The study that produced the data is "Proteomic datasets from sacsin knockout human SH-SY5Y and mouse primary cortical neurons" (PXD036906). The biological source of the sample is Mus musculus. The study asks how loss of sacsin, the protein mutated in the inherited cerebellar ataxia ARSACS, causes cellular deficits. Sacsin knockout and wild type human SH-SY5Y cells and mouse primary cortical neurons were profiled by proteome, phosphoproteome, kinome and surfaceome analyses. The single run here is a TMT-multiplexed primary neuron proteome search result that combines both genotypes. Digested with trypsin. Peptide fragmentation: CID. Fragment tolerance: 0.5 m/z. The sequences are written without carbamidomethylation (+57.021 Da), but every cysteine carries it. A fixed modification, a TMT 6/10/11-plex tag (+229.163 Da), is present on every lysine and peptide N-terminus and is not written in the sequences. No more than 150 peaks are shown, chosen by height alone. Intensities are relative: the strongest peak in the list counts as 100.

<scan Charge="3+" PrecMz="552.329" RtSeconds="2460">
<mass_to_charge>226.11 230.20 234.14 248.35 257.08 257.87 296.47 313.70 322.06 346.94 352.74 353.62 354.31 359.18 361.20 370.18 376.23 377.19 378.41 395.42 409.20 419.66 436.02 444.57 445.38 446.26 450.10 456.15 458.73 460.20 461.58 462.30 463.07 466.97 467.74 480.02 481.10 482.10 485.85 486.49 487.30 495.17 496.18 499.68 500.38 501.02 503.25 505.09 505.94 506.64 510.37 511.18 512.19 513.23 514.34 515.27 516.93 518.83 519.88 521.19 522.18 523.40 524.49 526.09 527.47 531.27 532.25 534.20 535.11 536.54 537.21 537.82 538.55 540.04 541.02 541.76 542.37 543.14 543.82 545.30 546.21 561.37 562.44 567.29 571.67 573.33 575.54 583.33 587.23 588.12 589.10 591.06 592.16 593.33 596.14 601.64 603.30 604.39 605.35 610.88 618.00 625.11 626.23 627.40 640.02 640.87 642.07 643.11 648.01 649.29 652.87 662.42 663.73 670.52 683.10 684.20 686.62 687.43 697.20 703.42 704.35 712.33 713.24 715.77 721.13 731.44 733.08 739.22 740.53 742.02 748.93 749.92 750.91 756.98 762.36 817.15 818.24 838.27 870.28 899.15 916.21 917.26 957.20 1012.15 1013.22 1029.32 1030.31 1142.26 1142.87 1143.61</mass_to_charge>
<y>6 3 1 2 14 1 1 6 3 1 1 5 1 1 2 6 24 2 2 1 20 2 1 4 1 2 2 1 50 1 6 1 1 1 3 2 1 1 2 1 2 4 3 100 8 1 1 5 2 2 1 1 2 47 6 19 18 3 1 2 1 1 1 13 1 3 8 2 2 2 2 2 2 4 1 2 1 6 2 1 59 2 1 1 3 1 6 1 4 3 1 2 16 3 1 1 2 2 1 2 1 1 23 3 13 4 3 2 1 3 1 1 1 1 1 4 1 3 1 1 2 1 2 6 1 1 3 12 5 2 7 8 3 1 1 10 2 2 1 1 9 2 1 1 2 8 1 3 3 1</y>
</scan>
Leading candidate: TTCPQVLIHK (firm)
PTMs: only the fixed ones | Chemical formula: C68[13C]8H129N17[15N]2O19S | Theoretical neutral mass: 1653.9642 Da | Explained intensity: 47% | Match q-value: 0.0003 | Protein match: E3 ubiquitin-protein ligase UBR1 (Ubr1, O70481) | Protein positions: 1371-1380 | Species: Mus musculus | Observed mass: 1653.965 Da | Residues whose order the peaks leave open: T1-C3, P4-Q5
Assigned peaks: y1 (376.23), y2 (513.23), y2(2+) (257.08), y3 (626.23), y4 (739.22), y5 (838.27), y7(2+) (532.25), b3 (592.16), b5 (817.15), b5(2+) (409.20), b6 (916.21), b6(2+) (458.73), b7 (1029.32), b7(2+) (515.27), b8(2+) (571.67), b9(2+) (640.02), y2-H2O (495.17), prec-H2O(3+) (546.21), y1 13C (377.19), y2 13C (514.34), b3 13C (593.33), y3 13C (627.40), b5 13C (818.24), b6 13C (917.26), b7 13C (1030.31)